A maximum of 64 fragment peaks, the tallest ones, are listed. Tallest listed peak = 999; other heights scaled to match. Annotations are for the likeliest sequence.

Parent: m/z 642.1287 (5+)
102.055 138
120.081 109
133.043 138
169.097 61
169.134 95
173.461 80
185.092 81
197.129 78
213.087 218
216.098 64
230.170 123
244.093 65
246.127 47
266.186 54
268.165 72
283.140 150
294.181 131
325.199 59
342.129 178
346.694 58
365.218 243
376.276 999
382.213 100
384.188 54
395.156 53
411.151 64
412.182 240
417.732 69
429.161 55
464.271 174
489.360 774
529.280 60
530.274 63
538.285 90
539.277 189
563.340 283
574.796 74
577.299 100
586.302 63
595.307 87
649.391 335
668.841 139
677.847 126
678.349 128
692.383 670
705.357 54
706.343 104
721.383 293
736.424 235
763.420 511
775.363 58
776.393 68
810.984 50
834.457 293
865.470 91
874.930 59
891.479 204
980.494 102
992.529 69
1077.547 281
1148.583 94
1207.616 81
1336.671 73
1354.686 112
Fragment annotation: 376.28 (y_1 +K[TMT6plex]), 489.36 (y_2 +L), 649.39 (y_3 +C[Carbamidomethyl]), 325.20 (y_3(2+)), 736.42 (y_4 +S), 865.47 (y_5 +E), 980.49 (y_6 +D), 1077.55 (y_7 +P), 539.28 (y_7(2+)), 1148.58 (y_8 +A), 574.80 (y_8(2+)), 721.38 (y_11(2+) +PPV), 464.27 (b_2 +[TMT6plex]-SF), 563.34 (b_3 +V), 692.38 (b_4 +E), 763.42 (b_5 +A), 834.46 (b_6 +A), 891.48 (b_7 +G), 992.53 (b_8 +T), 1207.62 (b_10 +TN), 1354.69 (b_11 +F), 530.27 (y_7-18(2+)), 1336.67 (b_11-18), 169.10 (PA internal), 169.13 (PV-28 internal), 185.09 (PD-28 internal), 197.13 (PV internal), 213.09 (PD internal), 216.10 (TN internal), 244.09 (NE internal), 268.17 (PVA internal), 283.14 (PAN internal), 294.18 (PPV internal), 342.13 (PDE internal), 365.22 (PPVA internal), 412.18 (PANE internal), 429.16 (PDES internal), 577.30 (PPVAPD internal), 102.06 (imm(E)), 120.08 (imm(F)), 133.04 (imm(C(cam))), 230.17 (cleaved tag)
What it could be:
1. [TMT6plex]-SFVEAAGTTNFPANEPPVAPDESC[Carbamidomethyl]LK[TMT6plex] | confident
Calculated monoisotopic mass: 3205.6007 Da; Cleavages seen: 18 of 25; Protein's organism: Homo sapiens; Order not shown by the fragments: S1-F2, T9-N10, P12-E15, P16-V18

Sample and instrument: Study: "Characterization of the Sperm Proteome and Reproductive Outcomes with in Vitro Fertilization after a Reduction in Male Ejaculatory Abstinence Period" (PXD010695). The sample originates from Homo sapiens. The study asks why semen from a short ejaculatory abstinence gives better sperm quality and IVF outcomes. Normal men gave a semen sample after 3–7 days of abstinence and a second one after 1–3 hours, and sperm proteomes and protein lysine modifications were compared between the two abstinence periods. Experimental condition: material: sperm from semen; clinical group: normal. enzyme=trypsin. Recorded with HCD fragmentation (instrument: Orbitrap Fusion).